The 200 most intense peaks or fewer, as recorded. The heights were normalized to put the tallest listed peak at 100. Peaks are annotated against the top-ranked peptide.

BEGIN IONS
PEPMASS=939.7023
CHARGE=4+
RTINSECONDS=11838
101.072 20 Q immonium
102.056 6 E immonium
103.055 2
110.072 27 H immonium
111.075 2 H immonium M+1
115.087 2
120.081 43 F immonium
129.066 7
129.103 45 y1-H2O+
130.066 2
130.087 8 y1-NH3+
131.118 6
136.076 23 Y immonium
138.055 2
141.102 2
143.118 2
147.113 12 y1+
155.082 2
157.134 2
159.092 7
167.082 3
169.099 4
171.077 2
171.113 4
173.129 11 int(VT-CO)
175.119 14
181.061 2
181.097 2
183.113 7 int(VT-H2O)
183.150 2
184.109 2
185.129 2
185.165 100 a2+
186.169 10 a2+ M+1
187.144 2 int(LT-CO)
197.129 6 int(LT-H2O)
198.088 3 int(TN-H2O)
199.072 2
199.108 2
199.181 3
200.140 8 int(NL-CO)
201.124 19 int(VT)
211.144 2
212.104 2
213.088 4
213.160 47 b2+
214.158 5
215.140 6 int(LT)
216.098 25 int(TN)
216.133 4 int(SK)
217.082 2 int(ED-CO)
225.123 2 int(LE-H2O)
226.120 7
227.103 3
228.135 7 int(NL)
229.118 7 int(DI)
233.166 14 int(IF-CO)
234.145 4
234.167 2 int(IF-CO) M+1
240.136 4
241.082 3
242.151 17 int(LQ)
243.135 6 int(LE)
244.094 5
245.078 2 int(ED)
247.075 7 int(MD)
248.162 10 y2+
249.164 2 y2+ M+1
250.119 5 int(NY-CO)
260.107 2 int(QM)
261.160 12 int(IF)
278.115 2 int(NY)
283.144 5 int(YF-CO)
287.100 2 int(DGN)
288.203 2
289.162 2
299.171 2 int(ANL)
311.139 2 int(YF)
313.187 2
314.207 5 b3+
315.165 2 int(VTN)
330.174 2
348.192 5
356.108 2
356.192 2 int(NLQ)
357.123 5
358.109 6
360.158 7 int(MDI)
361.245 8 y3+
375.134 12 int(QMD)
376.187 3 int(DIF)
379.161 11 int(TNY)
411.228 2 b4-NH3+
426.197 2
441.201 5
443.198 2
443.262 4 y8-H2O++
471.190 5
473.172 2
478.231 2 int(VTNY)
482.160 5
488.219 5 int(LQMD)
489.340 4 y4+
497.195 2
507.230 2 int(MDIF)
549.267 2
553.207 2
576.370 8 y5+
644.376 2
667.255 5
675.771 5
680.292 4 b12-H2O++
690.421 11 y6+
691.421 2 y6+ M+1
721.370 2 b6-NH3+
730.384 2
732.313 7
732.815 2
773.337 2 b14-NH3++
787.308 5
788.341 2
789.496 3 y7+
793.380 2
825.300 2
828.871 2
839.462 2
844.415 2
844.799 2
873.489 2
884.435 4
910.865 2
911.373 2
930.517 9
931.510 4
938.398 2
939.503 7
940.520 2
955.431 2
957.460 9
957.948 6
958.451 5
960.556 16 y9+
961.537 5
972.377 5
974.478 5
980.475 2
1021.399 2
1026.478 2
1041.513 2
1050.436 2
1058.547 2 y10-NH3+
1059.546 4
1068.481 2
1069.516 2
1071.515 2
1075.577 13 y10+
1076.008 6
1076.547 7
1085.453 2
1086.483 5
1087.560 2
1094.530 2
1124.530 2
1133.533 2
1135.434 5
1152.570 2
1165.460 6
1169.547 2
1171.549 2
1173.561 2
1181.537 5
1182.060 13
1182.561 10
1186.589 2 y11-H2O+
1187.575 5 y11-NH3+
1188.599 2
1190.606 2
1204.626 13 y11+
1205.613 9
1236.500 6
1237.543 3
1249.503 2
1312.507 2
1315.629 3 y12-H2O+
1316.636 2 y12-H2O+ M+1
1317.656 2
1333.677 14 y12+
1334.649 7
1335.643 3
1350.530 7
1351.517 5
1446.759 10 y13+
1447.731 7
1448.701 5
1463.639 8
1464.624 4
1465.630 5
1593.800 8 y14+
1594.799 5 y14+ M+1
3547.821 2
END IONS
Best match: IVTNYFSAHDNDANLQMDIFLEEDGNVNSKLTK
Chance of being right: 90%
Calculated monoisotopic mass: 3754.7785 Da | Matched intensity: 61% | Bonds covered: 15 of 32 | Source protein: Coagulation factor XIII A chain (F13A1, P00488) | Measured neutral mass: 3754.780 Da | Residues the ladder does not order: I1-V2, N4-I19, G25-N26

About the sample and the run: Source species: Homo sapiens. Experimental condition: material: peripheral blood mononuclear cells; treatment: untreated control; extract: cytoplasmic proteins; method: LC-MS/MS, Q Exactive. Enzymatic digestion was performed using trypsin. The technique used to fragment the peptides was HCD.